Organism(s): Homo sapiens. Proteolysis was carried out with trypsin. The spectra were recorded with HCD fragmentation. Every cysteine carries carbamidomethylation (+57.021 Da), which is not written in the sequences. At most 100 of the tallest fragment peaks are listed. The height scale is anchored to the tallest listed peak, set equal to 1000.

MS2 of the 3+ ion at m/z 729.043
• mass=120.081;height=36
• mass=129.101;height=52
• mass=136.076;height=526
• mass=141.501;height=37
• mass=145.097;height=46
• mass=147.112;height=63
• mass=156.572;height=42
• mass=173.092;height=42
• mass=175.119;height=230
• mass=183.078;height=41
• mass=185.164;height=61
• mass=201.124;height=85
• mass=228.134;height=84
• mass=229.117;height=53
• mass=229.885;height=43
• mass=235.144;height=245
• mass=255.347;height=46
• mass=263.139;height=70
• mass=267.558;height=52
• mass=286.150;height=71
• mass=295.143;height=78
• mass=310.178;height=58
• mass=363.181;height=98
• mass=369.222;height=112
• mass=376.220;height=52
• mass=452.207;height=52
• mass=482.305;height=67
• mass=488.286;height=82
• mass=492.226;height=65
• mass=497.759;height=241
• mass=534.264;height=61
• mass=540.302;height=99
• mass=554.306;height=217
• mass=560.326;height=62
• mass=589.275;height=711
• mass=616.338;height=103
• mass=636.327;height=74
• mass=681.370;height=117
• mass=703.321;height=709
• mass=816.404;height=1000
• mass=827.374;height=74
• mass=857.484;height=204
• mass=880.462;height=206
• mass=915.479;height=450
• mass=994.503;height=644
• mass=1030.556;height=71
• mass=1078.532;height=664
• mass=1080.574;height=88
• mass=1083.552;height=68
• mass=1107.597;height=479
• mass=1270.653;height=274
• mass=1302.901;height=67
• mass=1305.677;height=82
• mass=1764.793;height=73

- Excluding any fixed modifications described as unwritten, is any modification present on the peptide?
  No reportable modification.

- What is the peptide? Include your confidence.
    ERPALNAQGGIYVINPEMGR (confident, 99%)

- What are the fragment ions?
  136.076 imm Y
175.119 y1
228.134 int(LN)
235.144 int(YV-CO)
263.139 int(YV)
286.150 b2
295.143 y5++
363.181 y3
492.226 y4
497.759 b10++
554.306 b11++
589.275 y5
681.370 b6
703.321 y6
816.404 y7
880.462 b8
915.479 y8
994.503 b10
1078.532 y9
1107.597 b11
1270.653 b12
1305.677 y12

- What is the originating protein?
  Microfibril-associated glycoprotein 3 (MFAP3, P55082), residues 273 to 292.

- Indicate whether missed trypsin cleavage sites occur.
  The peptide contains none.

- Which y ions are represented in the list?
  y1, y3, y4, y5, y6, y7, y8, y9 and y12.

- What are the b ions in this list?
  b2, b6, b8, b10, b11 and b12.